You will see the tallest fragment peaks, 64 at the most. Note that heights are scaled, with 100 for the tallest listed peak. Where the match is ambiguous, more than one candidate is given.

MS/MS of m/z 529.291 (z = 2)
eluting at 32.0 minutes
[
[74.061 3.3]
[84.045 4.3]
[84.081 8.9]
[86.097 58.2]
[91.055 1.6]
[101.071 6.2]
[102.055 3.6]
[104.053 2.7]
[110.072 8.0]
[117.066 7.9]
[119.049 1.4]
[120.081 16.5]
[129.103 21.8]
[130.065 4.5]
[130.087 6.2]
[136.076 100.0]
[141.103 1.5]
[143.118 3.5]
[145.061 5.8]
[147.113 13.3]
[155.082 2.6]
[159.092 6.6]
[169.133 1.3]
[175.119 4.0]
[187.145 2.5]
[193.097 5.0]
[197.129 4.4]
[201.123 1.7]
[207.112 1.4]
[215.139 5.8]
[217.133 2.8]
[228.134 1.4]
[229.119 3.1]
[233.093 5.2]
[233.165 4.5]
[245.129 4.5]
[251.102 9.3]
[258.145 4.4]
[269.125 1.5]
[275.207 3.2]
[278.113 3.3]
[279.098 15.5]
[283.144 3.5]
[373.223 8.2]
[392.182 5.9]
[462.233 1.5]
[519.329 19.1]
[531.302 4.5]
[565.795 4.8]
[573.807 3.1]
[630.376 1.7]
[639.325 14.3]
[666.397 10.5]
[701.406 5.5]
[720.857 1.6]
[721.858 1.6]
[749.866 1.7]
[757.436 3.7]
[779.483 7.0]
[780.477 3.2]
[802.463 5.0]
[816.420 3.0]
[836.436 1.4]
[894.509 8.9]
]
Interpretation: YDIFPFKK, confident, 99%
Modified residues: none
Chemical formula: C54H76N10O12
Monoisotopic mass: 1056.5644 Da
Backbone bonds with an ion: 6 of 7
Protein match: Integrator complex subunit 13 (INTS13, Q9NVM9)
Location: 67-74
Precursor neutral mass: 1056.567 Da
Order not shown by the fragments: P5-F6
Marked peaks: {"84.081": "immonium K-NH3", "86.097": "immonium L/I", "120.081": "immonium F", "129.103": "y1-H2O", "130.087": "y1-NH3", "136.076": "immonium Y", "147.113": "y1", "201.123": "DI-CO internal", "217.133": "FP-CO internal", "229.119": "DI internal", "245.129": "FP internal", "251.102": "a2", "275.207": "y2", "279.098": "b2", "373.223": "PFK internal", "392.182": "b3", "519.329": "y4", "666.397": "y5", "779.483": "y6", "894.509": "y7"}

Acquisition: organism=Homo sapiens. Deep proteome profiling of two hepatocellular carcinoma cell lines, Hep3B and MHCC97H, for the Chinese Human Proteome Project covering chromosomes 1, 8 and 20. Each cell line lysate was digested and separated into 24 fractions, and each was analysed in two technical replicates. Recorded for this sample: run type: fraction series; strain: Hep3B; material: cells; health: hepatocellular carcinoma; method: Q Exactive, data-dependent LC-MS/MS; fraction: fraction 14. Spectra were acquired by HCD fragmentation.